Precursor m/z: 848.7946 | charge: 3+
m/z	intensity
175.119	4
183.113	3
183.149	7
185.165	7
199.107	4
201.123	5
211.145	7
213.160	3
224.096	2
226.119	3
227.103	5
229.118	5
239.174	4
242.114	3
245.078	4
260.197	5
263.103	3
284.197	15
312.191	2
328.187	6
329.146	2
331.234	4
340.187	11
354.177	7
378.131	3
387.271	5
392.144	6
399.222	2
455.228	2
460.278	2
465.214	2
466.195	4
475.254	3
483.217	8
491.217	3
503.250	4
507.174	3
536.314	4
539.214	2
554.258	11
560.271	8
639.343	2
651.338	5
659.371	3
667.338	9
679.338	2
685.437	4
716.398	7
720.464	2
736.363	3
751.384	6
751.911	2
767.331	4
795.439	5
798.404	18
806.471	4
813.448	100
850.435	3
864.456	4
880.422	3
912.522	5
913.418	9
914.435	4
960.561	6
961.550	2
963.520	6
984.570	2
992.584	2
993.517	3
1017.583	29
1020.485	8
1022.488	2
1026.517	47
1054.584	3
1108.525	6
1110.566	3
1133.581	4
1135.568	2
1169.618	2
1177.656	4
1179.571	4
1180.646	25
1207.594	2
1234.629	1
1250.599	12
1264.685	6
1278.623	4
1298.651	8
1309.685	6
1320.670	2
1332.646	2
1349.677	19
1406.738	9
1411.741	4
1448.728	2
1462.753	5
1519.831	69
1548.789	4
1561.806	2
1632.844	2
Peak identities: 260.20 (y2); 331.23 (y3); 460.28 (y4); 659.37 (y6); 716.40 (y7); 813.45 (y8); 912.52 (y9); 1054.58 (y11); 1169.62 (y12); 1298.65 (y13); 1411.74 (y14); 1548.79 (y15); 284.20 (b3); 1561.81 (b15); 1632.84 (b16); 795.44 (y8-H2O); 226.12 (int PGA); 328.19 (int LVD); 329.15 (int AQE); 354.18 (int PGAQ); 483.22 (int PGAQE); 554.26 (int PGAQEA)
Possible peptides:
1. AVLVDLNGTLHIEDAAVPGAQEALK [firm]
PTMs: none
Molecular formula: C112H186N30O37
Precursor mass error: +1.0 ppm
Matched intensity: 29%
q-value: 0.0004
Neutral mass: 2543.362 Da
Order not fixed by the main ion series: A1-L3, V4-L10, A20-Q21, L24-K25

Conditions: The sample was taken from Mus musculus. Sample details: strain: C57BL/6; material: knee joint cartilage; health: osteoarthritis (anterior cruciate ligament transection). Digest: trypsin. The measurements were made on Q Exactive HF.